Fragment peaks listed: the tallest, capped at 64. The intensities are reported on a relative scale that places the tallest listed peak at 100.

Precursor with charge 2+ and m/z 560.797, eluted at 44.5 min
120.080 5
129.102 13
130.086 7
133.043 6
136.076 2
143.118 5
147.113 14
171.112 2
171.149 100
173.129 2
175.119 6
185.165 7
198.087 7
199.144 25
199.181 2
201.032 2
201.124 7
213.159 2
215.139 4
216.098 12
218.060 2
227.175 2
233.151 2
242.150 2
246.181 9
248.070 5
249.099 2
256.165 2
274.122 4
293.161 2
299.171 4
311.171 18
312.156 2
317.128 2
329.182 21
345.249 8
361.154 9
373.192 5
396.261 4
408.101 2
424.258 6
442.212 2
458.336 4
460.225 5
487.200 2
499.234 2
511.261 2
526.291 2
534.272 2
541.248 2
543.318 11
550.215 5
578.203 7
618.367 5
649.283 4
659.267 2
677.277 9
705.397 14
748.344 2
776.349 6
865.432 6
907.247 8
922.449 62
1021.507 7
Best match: VVGC(+57.02)SC(+57.02)LVVK (secure)
PTMs: carbamidomethylation on C4 and carbamidomethylation on C6
Theoretical neutral mass: 1119.5780 Da
Intensity explained: 65%
Bonds covered: 9 of 9
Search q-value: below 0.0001
Neutral mass: 1119.579 Da
Residues the ladder does not order: none
Peaks accounted for: a2+ at 171.149 | y8+ at 922.449 | b2+ at 199.144 | y6+ at 705.397 | y1+ at 147.113 | y1-H2O+ at 129.102 | internal SC(+57.02)L at 361.154 | y2+ at 246.181 | y3+ at 345.249 | y9+ at 1021.507 | y1-NH3+ at 130.086 | internal LV-CO at 185.165 | b7+ at 776.349 | C(cam) immonium at 133.043 | y7+ at 865.432 | internal SC(+57.02)LV at 460.225 | internal C(+57.02)LV at 373.192 | internal C(+57.02)S at 248.070 | y5+ at 618.367 | y4+ at 458.336 | internal C(+57.02)L at 274.122 | internal VGC(+57.02) at 317.128 | b3+ at 256.165 | y9++ at 511.261 | internal GC(+57.02) at 218.060 | a7+ at 748.344 | internal C(+57.02)SC(+57.02) at 408.101 | internal LV at 213.159

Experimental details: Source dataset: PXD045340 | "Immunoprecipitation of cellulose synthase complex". The sample originates from Arabidopsis thaliana. Sample details: material: seedlings; genotype: expressing LTi6b-GFP; treatment: control bait LTi6b-GFP; time: 10 days old; extract: GFP-Trap immunoprecipitation, on-bead trypsin digest. Proteins were digested with trypsin. The peptide ions were fragmented by HCD; the mass spectrometer was Q Exactive.